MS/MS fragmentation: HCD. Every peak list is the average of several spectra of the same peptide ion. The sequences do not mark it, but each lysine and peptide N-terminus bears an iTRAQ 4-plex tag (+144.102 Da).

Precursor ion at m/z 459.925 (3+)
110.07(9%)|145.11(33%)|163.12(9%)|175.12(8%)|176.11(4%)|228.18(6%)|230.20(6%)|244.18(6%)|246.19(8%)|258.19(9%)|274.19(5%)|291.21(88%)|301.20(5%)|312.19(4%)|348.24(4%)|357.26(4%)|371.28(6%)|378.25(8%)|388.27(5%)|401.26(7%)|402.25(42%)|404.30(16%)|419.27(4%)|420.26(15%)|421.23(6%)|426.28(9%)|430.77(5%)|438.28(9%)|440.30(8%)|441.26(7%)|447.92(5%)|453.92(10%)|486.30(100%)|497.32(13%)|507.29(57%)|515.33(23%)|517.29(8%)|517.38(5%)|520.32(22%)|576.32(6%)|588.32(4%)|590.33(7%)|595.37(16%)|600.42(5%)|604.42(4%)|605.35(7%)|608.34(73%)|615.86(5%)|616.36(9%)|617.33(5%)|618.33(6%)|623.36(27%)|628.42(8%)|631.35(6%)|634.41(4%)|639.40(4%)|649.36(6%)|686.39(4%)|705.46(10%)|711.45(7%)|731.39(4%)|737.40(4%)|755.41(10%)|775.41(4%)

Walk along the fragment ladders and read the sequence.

Neutral mass 1376.753 Da (precursor m/z 459.925, 3+).

The y-ion series, read from the C-terminus, with a start of 19.018 (water plus a proton):
y1 291.21: +272.19 = K(+144.10)
y2 420.26: +129.05 = E
y3 507.29: +87.03 = S
y4 608.34: +101.05 = T
y5 755.41: +147.07 = F
What remains between the final y ion and the whole peptide (MH+)? 622.35 = an unresolved gap

Stepping through the b ions from the N-terminus, beginning from a proton (1.007):
b1 258.19: +257.18 = L/I with the terminal +144.10
b2 371.28: +113.09 = L/I
b3 486.30: +115.02 = D
b4 623.36: +137.06 = H

It matches IIDHFTSEK, which is 1376.754 Da by calculation. The mass differences alone cannot distinguish L from I.

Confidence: 0.99
Interpreted peaks: 291.21: y1 +K; 420.26: y2 +E; 507.29: y3 +S; 608.34: y4 +T; 755.41: y5 +F; 258.19: b1 +I; 371.28: b2 +I; 486.30: b3 +D; 623.36: b4 +H; 312.19: b4(2+); 274.19: y1-17; 402.25: y2-18; 590.33: y4-18; 737.40: y5-18; 605.35: b4-18; 230.20: a1; 595.37: a4; 453.92: p-18(3+); 110.07: imm(H); 145.11: tag ion